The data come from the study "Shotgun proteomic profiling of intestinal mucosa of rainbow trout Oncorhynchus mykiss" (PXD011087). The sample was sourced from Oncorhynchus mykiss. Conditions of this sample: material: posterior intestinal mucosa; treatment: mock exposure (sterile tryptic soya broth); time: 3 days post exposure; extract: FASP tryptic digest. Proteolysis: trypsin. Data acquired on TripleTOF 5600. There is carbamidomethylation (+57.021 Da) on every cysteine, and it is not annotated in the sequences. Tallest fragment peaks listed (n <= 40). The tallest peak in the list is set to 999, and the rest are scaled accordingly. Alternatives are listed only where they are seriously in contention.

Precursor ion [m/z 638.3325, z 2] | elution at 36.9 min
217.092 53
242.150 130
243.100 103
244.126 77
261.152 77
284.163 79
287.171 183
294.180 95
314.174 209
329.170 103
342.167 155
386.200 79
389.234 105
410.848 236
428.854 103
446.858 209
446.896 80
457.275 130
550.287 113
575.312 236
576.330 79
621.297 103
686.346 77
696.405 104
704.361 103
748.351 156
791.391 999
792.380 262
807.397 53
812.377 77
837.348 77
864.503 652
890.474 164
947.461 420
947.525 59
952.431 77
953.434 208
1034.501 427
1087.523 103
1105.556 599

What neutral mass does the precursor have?
(m/z − 1.00728) × 2 = 1274.650 Da.

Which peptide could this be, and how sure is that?
  AVASGVSEADLTR - 99%

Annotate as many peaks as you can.
575.312 y5, 704.361 y6, 791.391 y7, 890.474 y8, 947.461 y9, 1034.501 y10, 1105.556 y11, 242.150 b3, 386.200 b5, 686.346 y6-H2O, 1087.523 y11-H2O